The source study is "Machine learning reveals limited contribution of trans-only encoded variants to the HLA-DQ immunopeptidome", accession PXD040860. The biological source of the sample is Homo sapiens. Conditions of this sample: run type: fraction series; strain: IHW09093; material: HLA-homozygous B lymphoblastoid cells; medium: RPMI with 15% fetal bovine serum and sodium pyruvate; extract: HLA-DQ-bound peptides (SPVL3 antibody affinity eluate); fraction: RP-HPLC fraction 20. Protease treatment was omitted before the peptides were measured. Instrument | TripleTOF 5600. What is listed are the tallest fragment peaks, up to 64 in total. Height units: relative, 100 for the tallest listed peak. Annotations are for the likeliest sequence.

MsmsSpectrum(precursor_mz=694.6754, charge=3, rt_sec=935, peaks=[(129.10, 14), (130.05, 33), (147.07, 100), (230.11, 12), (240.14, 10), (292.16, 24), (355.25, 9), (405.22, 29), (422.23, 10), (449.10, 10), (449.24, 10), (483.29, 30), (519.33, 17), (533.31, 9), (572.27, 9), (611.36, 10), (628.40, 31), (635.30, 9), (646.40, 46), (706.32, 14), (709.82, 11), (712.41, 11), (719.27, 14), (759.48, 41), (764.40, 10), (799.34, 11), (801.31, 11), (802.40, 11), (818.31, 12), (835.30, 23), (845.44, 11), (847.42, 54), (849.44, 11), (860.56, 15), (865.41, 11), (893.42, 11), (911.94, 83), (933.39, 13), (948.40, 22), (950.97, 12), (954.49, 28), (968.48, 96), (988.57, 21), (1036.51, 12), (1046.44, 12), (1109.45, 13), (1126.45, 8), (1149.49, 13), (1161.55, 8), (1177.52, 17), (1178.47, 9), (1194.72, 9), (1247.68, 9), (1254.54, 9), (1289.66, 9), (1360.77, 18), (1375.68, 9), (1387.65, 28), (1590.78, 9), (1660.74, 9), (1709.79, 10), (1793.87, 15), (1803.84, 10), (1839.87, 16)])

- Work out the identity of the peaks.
  147.07 y(1) +Q, 405.22 b(3) +IQY, 533.31 b(4) +K, 646.40 b(5) +I, 759.48 b(6) +L, 988.57 b(8) +TQ, 1360.77 b(11) +KED, 847.42 b(14)^2+ +DCD, 911.94 b(15)^2+ +E, 968.48 b(16)^2+ +I, 130.05 y(1)-NH3, 709.82 y(12)-H2O^2+, 628.40 b(5)-H2O, 230.11 internal TQ, 292.16 internal YK, 449.10 internal DDCD

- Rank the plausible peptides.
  {"IQYKILTQKEDDCDEIQ": "99%"}

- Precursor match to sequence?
  A theoretical m/z of 694.6735 puts the error at +2.7 ppm.